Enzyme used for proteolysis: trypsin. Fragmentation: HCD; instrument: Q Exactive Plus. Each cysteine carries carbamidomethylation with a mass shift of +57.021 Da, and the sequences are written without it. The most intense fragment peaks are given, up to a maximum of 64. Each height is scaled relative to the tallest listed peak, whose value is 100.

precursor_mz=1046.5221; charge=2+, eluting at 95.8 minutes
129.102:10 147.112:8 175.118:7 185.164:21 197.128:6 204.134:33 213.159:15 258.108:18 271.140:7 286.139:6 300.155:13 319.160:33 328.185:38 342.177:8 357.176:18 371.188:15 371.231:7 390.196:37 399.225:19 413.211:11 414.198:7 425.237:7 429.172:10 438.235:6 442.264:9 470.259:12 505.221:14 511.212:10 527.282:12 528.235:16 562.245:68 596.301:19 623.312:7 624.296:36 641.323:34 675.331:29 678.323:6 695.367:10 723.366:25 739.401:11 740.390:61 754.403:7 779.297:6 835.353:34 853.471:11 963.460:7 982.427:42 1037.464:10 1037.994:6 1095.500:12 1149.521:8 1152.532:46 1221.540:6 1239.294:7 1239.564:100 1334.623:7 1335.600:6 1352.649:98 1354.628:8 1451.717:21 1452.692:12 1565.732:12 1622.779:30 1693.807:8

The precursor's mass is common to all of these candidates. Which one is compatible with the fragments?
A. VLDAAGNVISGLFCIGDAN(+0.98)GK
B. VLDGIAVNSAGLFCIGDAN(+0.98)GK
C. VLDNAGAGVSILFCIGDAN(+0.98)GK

A, peptide VLDAAGNVISGLFCIGDAN(+0.98)GK.

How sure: 99%
Explained peaks: 129.102: y1-H2O; 147.112: y1; 185.164: a2; 204.134: y2; 213.159: b2; 258.108: int DAA; 271.140: int GNV; 286.139: int IGD; 300.155: int LDA; 319.160: y3; 328.185: b3; 342.177: int AGNV; 357.176: int IGDA; 371.188: int LDAA; 371.231: a4; 390.196: y4; 399.225: b4; 442.264: a5; 470.259: b5; 505.221: y5; 527.282: b6; 562.245: y6; 623.312: b7-H2O; 624.296: b7-NH3; 641.323: b7; 675.331: y7; 723.366: b8-NH3; 740.390: b8; 835.353: y8; 853.471: b9; 982.427: y9; 1037.994: precursor-NH3++; 1095.500: y10; 1152.532: y11; 1221.540: y12-H2O; 1239.564: y12; 1334.623: y13-H2O; 1352.649: y13; 1451.717: y14; 1622.779: y16; 1693.807: y17